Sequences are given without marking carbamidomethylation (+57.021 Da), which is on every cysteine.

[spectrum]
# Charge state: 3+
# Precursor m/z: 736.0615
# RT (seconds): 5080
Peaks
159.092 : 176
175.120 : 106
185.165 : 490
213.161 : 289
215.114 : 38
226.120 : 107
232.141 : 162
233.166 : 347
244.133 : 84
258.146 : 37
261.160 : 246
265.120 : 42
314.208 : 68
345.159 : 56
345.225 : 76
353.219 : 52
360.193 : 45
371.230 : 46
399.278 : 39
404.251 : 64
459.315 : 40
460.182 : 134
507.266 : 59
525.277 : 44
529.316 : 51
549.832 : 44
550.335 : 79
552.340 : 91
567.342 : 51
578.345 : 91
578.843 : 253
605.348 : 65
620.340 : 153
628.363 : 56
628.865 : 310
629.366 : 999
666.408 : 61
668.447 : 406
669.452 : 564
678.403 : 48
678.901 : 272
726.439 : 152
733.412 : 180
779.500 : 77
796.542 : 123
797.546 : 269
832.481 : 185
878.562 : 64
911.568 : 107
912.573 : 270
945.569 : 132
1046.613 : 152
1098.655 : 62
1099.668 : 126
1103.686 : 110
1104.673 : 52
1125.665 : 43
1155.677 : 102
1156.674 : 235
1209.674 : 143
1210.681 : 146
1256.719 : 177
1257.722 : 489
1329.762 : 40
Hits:
#1 LGAM[Oxidation]SLGSGSPEPQVLVLHAAR	0.90
Mods: oxidation on M4
Molecular formula: C95H160N28O30S
Monoisotopic mass: 2205.1576 Da
Error: +2.3 ppm
Matched intensity: 6%
Backbone bonds with an ion: 7 of 21
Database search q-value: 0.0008
Precursor neutral mass: 2205.163 Da
Interpreted peaks:
175.120: y1
567.342: y5
666.408: y6
779.500: y7
878.562: y8
1103.686: y10
552.340: y10++
1329.762: y12

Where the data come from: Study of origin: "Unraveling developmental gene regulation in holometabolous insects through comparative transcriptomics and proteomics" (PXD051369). The sample was taken from Bombyx mori. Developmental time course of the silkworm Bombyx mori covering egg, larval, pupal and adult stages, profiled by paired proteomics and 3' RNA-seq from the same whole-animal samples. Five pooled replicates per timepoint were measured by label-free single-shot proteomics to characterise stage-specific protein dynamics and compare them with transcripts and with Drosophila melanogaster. Experimental condition: material: whole animal; time: pupa, day 3 post-pupation; stage: pupa. The digest was prepared with trypsin. Acquisition details: instrument Orbitrap Exploris 480, fragmentation HCD.